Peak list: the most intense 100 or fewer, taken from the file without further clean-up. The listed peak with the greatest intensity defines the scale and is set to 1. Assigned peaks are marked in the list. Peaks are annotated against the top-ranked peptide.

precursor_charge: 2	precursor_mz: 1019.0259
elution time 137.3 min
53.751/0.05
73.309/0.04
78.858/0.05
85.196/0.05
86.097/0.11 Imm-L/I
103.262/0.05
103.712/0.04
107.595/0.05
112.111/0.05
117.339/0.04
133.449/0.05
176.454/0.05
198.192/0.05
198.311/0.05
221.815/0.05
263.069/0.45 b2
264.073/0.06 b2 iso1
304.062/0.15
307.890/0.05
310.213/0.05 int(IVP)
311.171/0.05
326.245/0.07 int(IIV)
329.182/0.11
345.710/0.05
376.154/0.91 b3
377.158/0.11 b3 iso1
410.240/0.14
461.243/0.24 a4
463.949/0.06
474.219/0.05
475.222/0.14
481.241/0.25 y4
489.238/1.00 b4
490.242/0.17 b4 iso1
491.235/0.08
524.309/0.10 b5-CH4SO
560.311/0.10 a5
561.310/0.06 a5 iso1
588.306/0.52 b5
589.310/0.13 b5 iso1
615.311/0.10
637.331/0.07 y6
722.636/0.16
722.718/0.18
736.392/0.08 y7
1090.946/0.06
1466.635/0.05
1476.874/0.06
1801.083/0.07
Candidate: DM[Oxidation]IIVPEMIGSVVGVYNGK (highly likely, 90%)
Molecular formula: C90H149N21O28S2 | Mass error: +2.5 ppm | Backbone bonds with an ion: 7 of 18 | From protein: Small subunit ribosomal protein S15 (CNAG_06633, J9VNW6) | Position in protein: 89-107

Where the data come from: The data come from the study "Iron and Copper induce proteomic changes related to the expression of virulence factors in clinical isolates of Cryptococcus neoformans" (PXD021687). The analysed material came from Cryptococcus neoformans VNI. Enzymatic digestion was performed using trypsin. Measurements were performed with Q Exactive HF as the instrument.